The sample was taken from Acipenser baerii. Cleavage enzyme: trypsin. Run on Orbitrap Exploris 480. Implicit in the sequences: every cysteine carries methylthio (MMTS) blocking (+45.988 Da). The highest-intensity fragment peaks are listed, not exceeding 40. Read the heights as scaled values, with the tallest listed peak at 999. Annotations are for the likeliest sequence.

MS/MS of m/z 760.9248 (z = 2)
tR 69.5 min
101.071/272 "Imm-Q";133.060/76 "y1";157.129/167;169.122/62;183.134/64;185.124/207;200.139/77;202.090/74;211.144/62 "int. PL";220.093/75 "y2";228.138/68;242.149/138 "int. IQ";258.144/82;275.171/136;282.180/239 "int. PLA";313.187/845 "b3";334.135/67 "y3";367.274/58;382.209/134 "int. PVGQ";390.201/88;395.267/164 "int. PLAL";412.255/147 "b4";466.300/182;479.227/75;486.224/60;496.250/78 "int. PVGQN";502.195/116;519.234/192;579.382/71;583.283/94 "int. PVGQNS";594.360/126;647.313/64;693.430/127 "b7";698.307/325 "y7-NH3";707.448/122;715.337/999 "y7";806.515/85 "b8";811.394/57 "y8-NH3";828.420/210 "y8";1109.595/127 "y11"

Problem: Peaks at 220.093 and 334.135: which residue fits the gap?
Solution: The residue matching the gap of 114.042 is asparagine (N), residue mass 114.043.

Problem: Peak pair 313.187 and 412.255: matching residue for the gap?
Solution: Measured gap 99.068 versus residue mass 99.068: a match to valine (V).

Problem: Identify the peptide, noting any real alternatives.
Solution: AIQVPLALPVGQNSN
Match probability: 99%

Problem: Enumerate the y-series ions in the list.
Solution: y1, y2, y3, y7, y8 and y11.